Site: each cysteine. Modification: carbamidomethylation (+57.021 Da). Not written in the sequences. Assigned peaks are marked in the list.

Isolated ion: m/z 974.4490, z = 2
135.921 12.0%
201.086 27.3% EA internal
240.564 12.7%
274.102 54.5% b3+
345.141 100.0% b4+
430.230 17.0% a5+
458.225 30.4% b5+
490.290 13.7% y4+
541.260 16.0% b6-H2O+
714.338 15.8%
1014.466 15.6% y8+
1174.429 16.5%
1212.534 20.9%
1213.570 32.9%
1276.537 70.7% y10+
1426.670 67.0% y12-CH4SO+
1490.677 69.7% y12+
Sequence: SGEAITIDM[Oxidation]FFDDEITK
Probability: 0.90
Molecular formula: C85H130N18O32S; Monoisotopic mass: 1946.8819 Da; Precursor error: +0.8 ppm; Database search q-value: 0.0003; From protein: ATP-dependent exonuclease (SAMN05444388_10984, A0A1M5S170); Location: 159-175; Protein's organism: Flavobacterium johnsoniae; Observed mass: 1946.883 Da; Order not fixed by the main ion series: S1-E3, T6-I7, D8-M9, F10-D13, E14-K17

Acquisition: The sample was taken from Flavobacterium johnsoniae. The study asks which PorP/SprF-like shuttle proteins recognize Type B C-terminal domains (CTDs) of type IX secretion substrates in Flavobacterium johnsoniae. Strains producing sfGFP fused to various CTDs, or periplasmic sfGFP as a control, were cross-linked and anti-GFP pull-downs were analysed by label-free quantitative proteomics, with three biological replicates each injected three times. Recorded for this sample: strain: CJ1827 (streptomycin-resistant derivative of ATCC 17061); material: cell lysate; medium: Casitone Yeast Extract (CYE); extract: anti-GFP co-immunoprecipitation after DSSO cross-linking. The proteins had been digested by trypsin. Instrument | Q Exactive Plus. Peaks come from MaxQuant's processed lists, in which most multiply charged fragments are given as 1+.